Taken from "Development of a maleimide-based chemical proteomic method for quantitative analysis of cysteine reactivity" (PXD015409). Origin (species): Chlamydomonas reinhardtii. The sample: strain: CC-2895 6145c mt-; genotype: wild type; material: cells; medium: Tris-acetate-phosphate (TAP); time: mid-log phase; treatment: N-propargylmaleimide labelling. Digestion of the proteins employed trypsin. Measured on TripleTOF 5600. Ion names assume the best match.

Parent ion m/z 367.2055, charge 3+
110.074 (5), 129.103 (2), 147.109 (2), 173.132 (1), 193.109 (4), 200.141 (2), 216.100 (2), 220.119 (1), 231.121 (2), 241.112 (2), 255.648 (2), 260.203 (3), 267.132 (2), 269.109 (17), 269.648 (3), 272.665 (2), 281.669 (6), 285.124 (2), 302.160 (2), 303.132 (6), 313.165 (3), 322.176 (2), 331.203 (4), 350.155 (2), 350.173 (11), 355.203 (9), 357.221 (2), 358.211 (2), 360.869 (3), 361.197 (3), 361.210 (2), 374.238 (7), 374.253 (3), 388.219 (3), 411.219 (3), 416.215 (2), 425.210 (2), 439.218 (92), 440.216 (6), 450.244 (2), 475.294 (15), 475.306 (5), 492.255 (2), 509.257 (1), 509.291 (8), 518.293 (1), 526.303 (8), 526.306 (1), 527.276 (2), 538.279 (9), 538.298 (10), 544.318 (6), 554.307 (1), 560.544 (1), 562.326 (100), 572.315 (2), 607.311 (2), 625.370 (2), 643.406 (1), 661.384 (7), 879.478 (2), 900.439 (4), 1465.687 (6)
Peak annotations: y2 +LK 260.20, y3 +N 374.24, y4 +T 475.29, y5 +S 562.33, y5++ 281.67, y6 +V 661.38, y6++ 331.20, b2 +HM 269.11, b4 +VA 439.22, b5 +V 538.28, b5++ 269.65, b6++ +S 313.17, y1-H2O 129.10, y3-NH3 357.22, y5-H2O 544.32, y5-H2O++ 272.67, y7-NH3++ 358.21, b3-H2O 350.17, b6-H2O 607.31, a2 241.11, a4 411.22, precursor-H2O+++ 361.20, internal TN 216.10, internal STN-H2O 285.12, internal STN 303.13, immonium H 110.07
Suggested sequence: HMVAVSTNLK
Estimated confidence: very strong
Chemical formula: C47H82N14O14S
Monoisotopic mass: 1098.5856 Da
Error: +8.3 ppm
Explained intensity: 74%
Source protein: Glucose-6-phosphate isomerase (CHLRE_03g175400v5, A8IE23)
Species: Chlamydomonas reinhardtii
Observed mass: 1098.595 Da